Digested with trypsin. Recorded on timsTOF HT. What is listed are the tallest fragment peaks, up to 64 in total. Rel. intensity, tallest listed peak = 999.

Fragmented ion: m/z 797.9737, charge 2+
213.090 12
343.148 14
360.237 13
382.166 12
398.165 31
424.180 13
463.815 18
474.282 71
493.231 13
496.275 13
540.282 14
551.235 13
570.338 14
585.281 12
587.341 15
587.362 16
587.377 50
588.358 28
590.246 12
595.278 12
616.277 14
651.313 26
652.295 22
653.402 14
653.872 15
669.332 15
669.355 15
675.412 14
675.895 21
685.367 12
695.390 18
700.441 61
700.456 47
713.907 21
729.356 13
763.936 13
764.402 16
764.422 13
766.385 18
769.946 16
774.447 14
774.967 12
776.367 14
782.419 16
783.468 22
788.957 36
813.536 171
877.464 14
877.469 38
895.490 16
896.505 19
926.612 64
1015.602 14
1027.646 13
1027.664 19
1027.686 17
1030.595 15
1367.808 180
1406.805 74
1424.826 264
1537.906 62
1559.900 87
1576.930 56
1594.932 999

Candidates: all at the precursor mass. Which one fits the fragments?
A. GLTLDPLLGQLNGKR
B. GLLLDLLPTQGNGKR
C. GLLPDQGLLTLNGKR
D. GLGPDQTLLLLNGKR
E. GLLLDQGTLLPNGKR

D - GLGPDQTLLLLNGKR. Matching b and y ions: 5 for A, 4 for B, 6 for C, 14 for D and 4 for E.

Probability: 0.99
Marked peaks: 360.24: y3; 398.17: internal GPDQ; 463.82: y8++; 474.28: y4; 570.34: y5-NH3; 587.36: y5; 651.31: b7-H2O; 652.30: b7-NH3; 669.33: b7; 675.90: y12-NH3++; 700.44: y6; 764.40: b8-H2O; 782.42: b8; 788.96: prec-H2O++; 813.54: y7; 877.47: b9-H2O; 895.49: b9; 926.61: y8; 1027.66: y9; 1367.81: y12; 1406.81: y13-H2O; 1424.83: y13; 1537.91: y14; 1594.93: prec